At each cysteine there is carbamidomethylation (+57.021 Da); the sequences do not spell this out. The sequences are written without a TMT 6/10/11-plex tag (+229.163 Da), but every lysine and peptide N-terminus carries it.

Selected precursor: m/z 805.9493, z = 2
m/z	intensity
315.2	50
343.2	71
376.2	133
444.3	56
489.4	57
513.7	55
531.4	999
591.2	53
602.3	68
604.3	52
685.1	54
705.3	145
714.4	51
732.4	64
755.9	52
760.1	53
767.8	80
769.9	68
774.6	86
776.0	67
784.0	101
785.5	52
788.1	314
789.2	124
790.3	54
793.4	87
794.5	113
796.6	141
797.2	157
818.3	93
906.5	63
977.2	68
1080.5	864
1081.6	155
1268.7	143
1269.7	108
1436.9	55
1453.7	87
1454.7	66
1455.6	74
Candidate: LTFNIFDWLGR
Probability: 99%
Mods: only the fixed ones | Formula: C75[13C]4H116N17[15N]O18 | Mass error: +1.3 ppm | Matched intensity: 56% | Peptide ends: one end was not made by the enzyme | Residues the ladder does not order: F3-N4, F6-D7, W8-G10
Peak annotations: a1+ = 315.2, b1+ = 343.2, b2+ = 444.3, y4+ = 531.4, b4+ = 705.3, y6+ = 793.4, precursor-H2O++ = 797.2, y7+ = 906.5, b7+ = 1080.5, b7+ iso1 = 1081.6, y10+ = 1268.7, y10+ iso1 = 1269.7, b10+ = 1436.9

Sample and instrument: Sample species: Homo sapiens. Recorded for this sample: material: cells (streptavidin-enriched proximity-labeled proteins); genotype: doxycycline-inducible AT1R-APEX overexpression; extract: biotin-streptavidin enrichment; method: TMT multiplexed labeling, Orbitrap. Cleavage enzyme: trypsin. Ion dissociation was performed by CID. MS2 resolution: low (0.5 m/z tolerance).